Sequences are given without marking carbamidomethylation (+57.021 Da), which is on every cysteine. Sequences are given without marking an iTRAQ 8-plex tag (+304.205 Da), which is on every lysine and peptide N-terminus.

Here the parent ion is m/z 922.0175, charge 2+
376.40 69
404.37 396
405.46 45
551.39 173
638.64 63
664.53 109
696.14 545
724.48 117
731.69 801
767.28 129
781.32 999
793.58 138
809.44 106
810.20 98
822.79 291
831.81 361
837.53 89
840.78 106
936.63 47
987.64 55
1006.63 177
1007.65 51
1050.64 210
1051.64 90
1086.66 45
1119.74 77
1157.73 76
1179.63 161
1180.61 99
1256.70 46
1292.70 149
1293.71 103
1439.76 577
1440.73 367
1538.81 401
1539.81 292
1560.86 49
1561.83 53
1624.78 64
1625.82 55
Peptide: VFLENVIRDAVTY
Confidence in the match: 0.99
Modifications: only the fixed ones
Formula: C78[13C]7H135N20[15N]O24
Theoretical neutral mass: 1842.0194 Da
Error: +0.6 ppm
Share of listed intensity explained: 77%
Identified fragments: 376.40 is a1, 404.37 is b1, 405.46 is b1 iso1, 551.39 is b2, 664.53 is b3, 696.14 is b9^2+, 724.48 is y6, 731.69 is b10^2+, 781.32 is b11^2+, 793.58 is b4, 831.81 is b12^2+, 837.53 is y7, 936.63 is y8, 1006.63 is b6, 1007.65 is b6 iso1, 1050.64 is y9, 1051.64 is y9 iso1, 1119.74 is b7, 1179.63 is y10, 1180.61 is y10 iso1, 1292.70 is y11, 1293.71 is y11 iso1, 1439.76 is y12, 1440.73 is y12 iso1, 1560.86 is b11, 1561.83 is b11 iso1

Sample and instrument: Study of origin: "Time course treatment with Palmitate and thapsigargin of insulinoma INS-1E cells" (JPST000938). Species of origin: Rattus rattus. Recorded for this sample: material: INS-1E insulinoma cells; strain: INS-1E. The digestion used trypsin. Instrument and fragmentation method: LTQ Orbitrap Velos, CID. MS2 resolution: low (0.5 m/z tolerance).